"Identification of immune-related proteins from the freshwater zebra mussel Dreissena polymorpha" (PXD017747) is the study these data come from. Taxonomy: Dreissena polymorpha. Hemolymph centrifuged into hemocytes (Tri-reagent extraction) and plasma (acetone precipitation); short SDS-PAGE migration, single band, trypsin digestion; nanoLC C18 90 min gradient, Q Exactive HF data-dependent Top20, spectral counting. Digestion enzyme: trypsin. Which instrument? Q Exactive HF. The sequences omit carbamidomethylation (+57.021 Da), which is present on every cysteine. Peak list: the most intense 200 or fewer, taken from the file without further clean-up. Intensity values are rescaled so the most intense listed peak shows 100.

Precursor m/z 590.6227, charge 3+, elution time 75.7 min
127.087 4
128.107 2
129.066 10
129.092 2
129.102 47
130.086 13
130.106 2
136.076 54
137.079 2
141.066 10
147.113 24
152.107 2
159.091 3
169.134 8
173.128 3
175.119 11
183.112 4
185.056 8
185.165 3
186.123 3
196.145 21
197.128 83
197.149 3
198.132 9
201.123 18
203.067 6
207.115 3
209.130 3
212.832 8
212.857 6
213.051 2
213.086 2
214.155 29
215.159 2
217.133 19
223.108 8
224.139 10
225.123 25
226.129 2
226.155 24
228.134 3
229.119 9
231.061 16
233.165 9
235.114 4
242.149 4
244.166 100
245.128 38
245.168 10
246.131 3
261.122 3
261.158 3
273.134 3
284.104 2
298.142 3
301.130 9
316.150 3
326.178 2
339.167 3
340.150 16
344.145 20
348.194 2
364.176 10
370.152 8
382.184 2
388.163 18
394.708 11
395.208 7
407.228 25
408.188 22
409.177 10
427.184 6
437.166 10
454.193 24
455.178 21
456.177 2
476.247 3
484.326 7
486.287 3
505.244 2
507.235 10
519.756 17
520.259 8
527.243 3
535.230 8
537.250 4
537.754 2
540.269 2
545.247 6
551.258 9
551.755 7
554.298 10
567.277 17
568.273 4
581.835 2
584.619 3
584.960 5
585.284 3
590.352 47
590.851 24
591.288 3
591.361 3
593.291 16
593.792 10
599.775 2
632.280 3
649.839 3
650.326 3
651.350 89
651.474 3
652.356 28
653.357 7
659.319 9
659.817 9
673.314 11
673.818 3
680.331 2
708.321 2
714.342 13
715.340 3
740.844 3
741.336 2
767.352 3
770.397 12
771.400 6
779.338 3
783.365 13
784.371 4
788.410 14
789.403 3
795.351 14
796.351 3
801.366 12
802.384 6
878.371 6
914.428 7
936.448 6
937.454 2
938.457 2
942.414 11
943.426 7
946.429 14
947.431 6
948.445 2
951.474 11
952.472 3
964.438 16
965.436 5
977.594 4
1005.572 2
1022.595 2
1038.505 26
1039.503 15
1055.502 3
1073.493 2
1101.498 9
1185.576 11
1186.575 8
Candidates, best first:
  QLDDLFSYHPFYPK [99%]
Modified residues: none | Formula: C86H116N18O23 | Error: +0.1 ppm | Share of listed intensity explained: 63% | Bonds covered: 11 of 13 | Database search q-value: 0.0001 | Species: Dreissena polymorpha | Precursor neutral mass: 1768.846 Da | Order taken from the database: Q1-L2
Peak labels:
y_1 +K 147.11
y_2 +P 244.17
y_3 +Y 407.23
y_4 +F 554.30
y_5 +P 651.35
y_5^2 326.18
y_6 +H 788.41
y_6^2 394.71
y_7 +Y 951.47
y_8 +S 1038.51
y_8^2 519.76
y_9 +F 1185.58
y_9^2 593.29
y_10^2 +L 649.84
b_2 +QL 242.15
b_5 +DDL 585.28
y_1-H2O 129.10
y_1-NH3 130.09
y_2-H2O 226.16
b_2-H2O 224.14
b_2-NH3 225.12
b_3-H2O 339.17
b_3-NH3 340.15
b_4-H2O 454.19
b_4-NH3 455.18
b_5-H2O 567.28
b_6-H2O 714.34
b_8-H2O 964.44
b_9-H2O 1101.50
b_9-H2O^2 551.26
b_10-H2O^2 599.78
b_11-H2O^2 673.31
a_2 214.16
parent-H2O^3 584.62
internal-LD-CO 201.12
internal-DD-CO 203.07
internal-PF-CO 217.13
internal-LD 229.12
internal-DD 231.06
internal-LF-CO 233.17
internal-PF 245.13
internal-YP 261.12
internal-LF 261.16
internal-YH-CO 273.13
internal-YH 301.13
internal-LDD 344.15
internal-LFS 348.19
internal-SYH-H2O 370.15
internal-HPF 382.18
internal-SYH 388.16
internal-PFYP 505.24
internal-FSYH 535.23
internal-YHPF 545.25
imm. Y 136.08
y_1-H2O isotope 130.11
imm. Y isotope 137.08
a_2 isotope 215.16
y_2 isotope 245.17
internal-PF isotope 246.13
y_6^2 isotope 395.21
b_4-NH3 isotope 456.18
y_8^2 isotope 520.26
b_9-H2O^2 isotope 551.76
y_9^2 isotope 593.79
y_5 isotope 652.36
y_5 2nd isotope 653.36
b_11-H2O^2 isotope 673.82
b_6-H2O isotope 715.34
y_7 isotope 952.47
b_8-H2O isotope 965.44
y_8 isotope 1039.50
y_9 isotope 1186.58